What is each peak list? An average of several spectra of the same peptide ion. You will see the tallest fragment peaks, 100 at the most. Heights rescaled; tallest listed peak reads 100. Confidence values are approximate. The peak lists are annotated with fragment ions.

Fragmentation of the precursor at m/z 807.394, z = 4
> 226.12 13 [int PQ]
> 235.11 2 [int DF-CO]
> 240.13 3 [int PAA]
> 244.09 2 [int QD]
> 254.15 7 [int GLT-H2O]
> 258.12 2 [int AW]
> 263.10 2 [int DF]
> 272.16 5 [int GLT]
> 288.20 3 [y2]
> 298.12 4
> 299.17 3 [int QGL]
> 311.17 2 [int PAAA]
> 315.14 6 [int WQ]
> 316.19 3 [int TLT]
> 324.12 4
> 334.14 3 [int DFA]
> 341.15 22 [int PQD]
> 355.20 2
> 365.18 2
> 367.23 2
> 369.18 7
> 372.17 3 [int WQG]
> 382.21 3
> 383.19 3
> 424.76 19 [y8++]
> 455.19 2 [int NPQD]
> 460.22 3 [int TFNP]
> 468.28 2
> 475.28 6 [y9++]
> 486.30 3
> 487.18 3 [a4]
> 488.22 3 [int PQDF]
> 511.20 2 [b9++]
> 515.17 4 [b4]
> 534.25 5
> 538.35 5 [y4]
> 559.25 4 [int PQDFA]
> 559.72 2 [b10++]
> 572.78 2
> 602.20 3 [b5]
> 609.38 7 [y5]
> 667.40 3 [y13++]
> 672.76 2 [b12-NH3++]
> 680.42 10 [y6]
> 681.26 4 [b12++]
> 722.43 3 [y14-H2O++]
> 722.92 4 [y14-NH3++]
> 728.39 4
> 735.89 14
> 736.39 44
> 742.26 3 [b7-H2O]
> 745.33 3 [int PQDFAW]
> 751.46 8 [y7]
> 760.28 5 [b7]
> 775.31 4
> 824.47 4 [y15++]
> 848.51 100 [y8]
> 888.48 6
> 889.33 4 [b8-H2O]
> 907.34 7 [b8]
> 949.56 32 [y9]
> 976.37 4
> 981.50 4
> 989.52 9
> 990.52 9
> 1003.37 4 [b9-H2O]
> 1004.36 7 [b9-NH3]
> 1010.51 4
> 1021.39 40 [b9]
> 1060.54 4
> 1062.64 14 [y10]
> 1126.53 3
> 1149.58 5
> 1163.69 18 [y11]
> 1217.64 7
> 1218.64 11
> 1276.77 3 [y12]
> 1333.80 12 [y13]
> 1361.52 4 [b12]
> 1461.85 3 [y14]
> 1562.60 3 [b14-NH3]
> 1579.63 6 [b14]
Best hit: MDMHSGTFNPQDFAWQGLTLTPAAAIHIR
Match probability: 99%
Chemical formula: C144H216N40O41S2; Monoisotopic mass: 3225.5488 Da; Matched intensity: 73%; Protein match: Iron-sulfur cluster assembly protein SufA (sufA, P77667); Organism: Escherichia coli; Order not fixed by the main ion series: M1-H4, G6-T7, Q11-D12, F13-A14, I26-H27, I28-R29

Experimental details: Sample species: Escherichia coli. Peptides were fragmented with HCD.